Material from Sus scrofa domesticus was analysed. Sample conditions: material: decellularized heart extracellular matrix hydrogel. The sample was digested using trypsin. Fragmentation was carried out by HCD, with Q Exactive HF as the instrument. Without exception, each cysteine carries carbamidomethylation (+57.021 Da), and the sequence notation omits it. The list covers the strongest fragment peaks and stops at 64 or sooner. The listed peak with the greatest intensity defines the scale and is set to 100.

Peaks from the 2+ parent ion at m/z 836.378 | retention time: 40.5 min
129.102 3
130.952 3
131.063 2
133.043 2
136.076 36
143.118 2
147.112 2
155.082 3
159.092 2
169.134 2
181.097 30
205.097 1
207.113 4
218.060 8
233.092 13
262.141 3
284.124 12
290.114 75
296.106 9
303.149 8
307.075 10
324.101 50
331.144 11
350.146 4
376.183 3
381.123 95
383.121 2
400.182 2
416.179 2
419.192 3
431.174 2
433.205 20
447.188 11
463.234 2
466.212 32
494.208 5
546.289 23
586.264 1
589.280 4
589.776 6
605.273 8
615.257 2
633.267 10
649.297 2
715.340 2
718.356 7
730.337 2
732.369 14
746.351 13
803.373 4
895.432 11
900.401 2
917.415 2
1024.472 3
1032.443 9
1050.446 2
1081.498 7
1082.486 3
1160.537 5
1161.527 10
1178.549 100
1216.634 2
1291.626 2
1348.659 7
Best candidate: YCGIPGEYWLGNDK [very strong, 99%]
Formula: C76H106N18O23S
Bond coverage: 12 of 13
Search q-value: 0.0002
Neutral mass: 1670.741 Da
Order taken from the database: Y1-C2
Labelled peaks:
ion	m/z
y1	147.112
y2	262.141
y3	376.183
y4	433.205
y5	546.289
y6	732.369
y7	895.432
y8	1024.472
y9	1081.498
y10	1178.549
y10^2+	589.776
y11	1291.626
y12	1348.659
b2	324.101
b3	381.123
b4	494.208
y1-H2O	129.102
y4-NH3	416.179
y6-NH3	715.340
y10-H2O	1160.537
y10-NH3	1161.527
a2	296.106
a4	466.212
internal-PG	155.082
internal-CG	218.060
internal-PGE	284.124
internal-CGI	331.144
internal-LGND	400.182
internal-PGEY	447.188
internal-YWL	463.234
internal-PGEYW	633.267
internal-PGEYWL	746.351
C(cam) immonium	133.043
Y immonium	136.076
W immonium	159.092